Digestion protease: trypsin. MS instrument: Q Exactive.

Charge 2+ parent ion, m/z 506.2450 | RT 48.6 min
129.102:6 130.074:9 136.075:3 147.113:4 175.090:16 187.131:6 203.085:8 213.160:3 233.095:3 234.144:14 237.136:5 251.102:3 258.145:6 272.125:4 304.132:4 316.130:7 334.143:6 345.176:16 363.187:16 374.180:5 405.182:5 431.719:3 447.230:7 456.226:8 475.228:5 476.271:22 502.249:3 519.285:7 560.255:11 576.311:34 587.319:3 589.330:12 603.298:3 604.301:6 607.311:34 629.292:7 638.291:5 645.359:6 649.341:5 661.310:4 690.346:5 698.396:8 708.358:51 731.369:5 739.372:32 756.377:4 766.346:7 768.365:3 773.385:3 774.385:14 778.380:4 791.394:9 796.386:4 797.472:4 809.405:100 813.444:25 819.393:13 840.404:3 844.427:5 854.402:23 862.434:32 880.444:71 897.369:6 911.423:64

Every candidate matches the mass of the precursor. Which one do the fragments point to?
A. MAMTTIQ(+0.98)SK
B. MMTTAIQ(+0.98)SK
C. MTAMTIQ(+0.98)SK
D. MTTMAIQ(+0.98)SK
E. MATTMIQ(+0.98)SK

Answer: E, MATTMIQ(+0.98)SK. b and y ion matches: 7 for A, 5 for B, 8 for C, 7 for D and 11 for E.

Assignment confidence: 0.99
Peak assignments: {"y1-H2O": 129.10, "y1": 147.11, "a2": 175.09, "b2": 203.09, "internal TM": 233.10, "y2": 234.14, "b3": 304.13, "internal TTM-H2O": 316.13, "internal TTM": 334.14, "y3-H2O": 345.18, "y3": 363.19, "b4": 405.18, "y8-H2O++": 431.72, "y4": 476.27, "y5": 607.31, "y6-H2O": 690.35, "y6": 708.36, "y7-H2O": 791.39, "y7": 809.41, "y8-H2O": 862.43, "y8": 880.44}